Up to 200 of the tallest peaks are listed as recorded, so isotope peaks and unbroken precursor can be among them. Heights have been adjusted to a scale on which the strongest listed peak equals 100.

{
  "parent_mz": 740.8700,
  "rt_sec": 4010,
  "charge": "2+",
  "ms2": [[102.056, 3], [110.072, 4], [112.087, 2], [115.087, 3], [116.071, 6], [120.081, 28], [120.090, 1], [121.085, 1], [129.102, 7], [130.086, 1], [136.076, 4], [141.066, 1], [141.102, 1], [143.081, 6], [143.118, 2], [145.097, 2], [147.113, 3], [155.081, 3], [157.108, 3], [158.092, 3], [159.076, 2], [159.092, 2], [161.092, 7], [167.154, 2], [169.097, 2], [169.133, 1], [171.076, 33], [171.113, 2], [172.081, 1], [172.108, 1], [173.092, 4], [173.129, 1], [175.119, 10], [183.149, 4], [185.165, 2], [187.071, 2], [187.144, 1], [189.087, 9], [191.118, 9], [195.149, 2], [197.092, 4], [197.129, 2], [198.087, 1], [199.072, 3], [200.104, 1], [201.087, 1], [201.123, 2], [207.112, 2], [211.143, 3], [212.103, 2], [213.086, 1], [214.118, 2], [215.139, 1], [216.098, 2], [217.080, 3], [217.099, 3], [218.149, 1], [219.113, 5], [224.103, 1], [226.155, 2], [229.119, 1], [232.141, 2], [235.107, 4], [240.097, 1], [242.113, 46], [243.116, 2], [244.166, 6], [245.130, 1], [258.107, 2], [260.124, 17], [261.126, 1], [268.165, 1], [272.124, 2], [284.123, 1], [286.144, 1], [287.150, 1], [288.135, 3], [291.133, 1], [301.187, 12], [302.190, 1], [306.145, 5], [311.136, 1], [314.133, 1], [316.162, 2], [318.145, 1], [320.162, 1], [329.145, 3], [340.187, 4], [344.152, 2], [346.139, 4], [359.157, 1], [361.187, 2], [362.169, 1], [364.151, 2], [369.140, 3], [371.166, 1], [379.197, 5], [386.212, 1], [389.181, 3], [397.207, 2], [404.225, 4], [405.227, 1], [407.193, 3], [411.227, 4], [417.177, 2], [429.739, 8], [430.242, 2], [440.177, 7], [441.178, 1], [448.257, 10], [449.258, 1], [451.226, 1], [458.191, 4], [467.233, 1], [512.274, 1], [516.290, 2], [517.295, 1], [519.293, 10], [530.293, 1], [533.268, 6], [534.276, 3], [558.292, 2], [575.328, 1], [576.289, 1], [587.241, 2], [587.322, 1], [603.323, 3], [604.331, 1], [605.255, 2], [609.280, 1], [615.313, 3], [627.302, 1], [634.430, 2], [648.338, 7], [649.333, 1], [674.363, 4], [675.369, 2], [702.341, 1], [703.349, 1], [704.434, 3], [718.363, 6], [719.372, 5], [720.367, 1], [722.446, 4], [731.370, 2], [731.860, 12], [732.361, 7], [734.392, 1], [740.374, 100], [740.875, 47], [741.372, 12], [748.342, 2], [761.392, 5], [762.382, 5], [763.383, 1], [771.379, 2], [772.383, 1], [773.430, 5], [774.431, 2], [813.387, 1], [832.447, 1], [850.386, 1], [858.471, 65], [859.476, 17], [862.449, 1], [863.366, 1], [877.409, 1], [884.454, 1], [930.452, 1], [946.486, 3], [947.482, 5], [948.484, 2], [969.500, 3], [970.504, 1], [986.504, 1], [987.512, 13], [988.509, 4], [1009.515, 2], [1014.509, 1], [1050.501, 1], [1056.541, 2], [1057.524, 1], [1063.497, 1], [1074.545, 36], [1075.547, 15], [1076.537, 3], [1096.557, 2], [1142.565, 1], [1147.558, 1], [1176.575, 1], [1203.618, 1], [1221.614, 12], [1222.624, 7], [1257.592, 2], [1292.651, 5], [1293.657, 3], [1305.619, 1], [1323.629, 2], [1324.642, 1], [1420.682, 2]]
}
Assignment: STAFSEPIEAFGPK
Estimated confidence: very high, 99%
PTMs: none
Backbone bonds with an ion: 11 of 13
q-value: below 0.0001
Neutral mass: 1479.725 Da
Order taken from the database: S1-T2, P7-I8
Assignments: immonium E at 102.056 | immonium F at 120.081 | immonium F M+1 at 121.085 | y1-H2O at 129.102 | y1-NH3 at 130.086 | internal-TA-CO at 145.097 | y1 at 147.113 | internal-GP at 155.081 | a2 at 161.092 | b2-H2O at 171.076 | b2-H2O M+1 at 172.081 | internal-TA at 173.092 | internal-PI-CO at 183.149 | b2 at 189.087 | internal-AF-CO at 191.118 | internal-SE-H2O at 199.072 | internal-EA at 201.087 | internal-FS-CO at 207.112 | internal-PI at 211.143 | internal-SE at 217.080 | internal-FS-H2O at 217.099 | internal-AF at 219.113 | y2-H2O at 226.155 | internal-FS at 235.107 | b3-H2O at 242.113 | b3-H2O M+1 at 243.116 | y2 at 244.166 | b3 at 260.124 | b3 M+1 at 261.126 | internal-AFS-H2O at 288.135 | y3 at 301.187 | y3 M+1 at 302.190 | internal-AFS at 306.145 | internal-SEP at 314.133 | internal-TAF at 320.162 | internal-EPI at 340.187 | internal-FSE-H2O at 346.139 | internal-FSE at 364.151 | a4 at 379.197 | b4-H2O at 389.181 | b4 at 407.193 | internal-PIEA at 411.227 | y8^2 at 429.739 | y4-H2O at 430.242 | y4 at 448.257 | y4 M+1 at 449.258 | y5 at 519.293 | internal-PIEAF at 558.292 | b6-H2O at 605.255 | internal-PIEAFG at 615.313 | y6 at 648.338 | prec-H2O^2 at 731.860 | prec-H2O^2 M+1 at 732.361 | y8 at 858.471 | y8 M+1 at 859.476 | y9-H2O at 969.500 | y9-H2O M+1 at 970.504 | y9 at 987.512 | y9 M+1 at 988.509 | y10-H2O at 1056.541 | y10-NH3 at 1057.524 | y10 at 1074.545 | y10 M+1 at 1075.547 | y11 at 1221.614 | y11 M+1 at 1222.624 | y12 at 1292.651 | y12 M+1 at 1293.657

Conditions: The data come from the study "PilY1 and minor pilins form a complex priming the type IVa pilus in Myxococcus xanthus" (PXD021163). Taxon: Myxococcus xanthus DK 1622. Experimental condition: strain: DK1622 derivative. Enzymatic digestion was performed using trypsin. Acquisition instrument: Q Exactive.